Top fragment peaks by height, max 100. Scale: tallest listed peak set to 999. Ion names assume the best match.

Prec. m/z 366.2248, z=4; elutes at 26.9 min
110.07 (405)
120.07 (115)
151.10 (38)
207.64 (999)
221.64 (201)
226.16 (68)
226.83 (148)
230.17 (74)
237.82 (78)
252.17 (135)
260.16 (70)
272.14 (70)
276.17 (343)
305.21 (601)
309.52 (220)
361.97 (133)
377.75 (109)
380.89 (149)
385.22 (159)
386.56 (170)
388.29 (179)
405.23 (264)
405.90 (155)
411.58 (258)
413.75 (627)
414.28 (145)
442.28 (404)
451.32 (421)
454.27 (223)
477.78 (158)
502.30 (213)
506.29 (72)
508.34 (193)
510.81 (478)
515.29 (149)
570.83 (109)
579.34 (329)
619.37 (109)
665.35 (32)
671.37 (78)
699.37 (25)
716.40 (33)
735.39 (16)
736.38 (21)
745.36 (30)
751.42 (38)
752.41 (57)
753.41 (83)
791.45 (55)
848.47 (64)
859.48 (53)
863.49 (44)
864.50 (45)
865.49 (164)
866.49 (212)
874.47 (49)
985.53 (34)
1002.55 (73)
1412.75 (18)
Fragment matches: 110.07 = immonium H, 221.64 = b1 2+, 226.16 = y1 2+, 237.82 = b3 3+, 272.14 = int. RD, 276.17 = b4 3+, 305.21 = cleaved tag, 361.97 = precursor-NH3 4+, 385.22 = int. IRD, 405.23 = b4-NH3 2+, 413.75 = b4 2+, 414.28 = a1, 442.28 = b1, 451.32 = y1, 454.27 = y5 2+, 477.78 = b5 2+, 502.30 = y6-NH3 2+, 506.29 = b6 2+, 508.34 = y2, 510.81 = y6 2+, 619.37 = y3-NH3, 751.42 = y4
Top candidate: (+304.21)-HIRDQGK(+304.21) (firm, 99%)
Modifications: a TMTpro tag on the N-terminus and a TMTpro tag on K7
Error: -0.5 ppm
Explained intensity: 54%
Cleavages seen: 6 of 6
Observed mass: 1460.870 Da
Stretches of unproven order: none

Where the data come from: Proteins were digested with trypsin. The mass spectrometer was Orbitrap Fusion Lumos.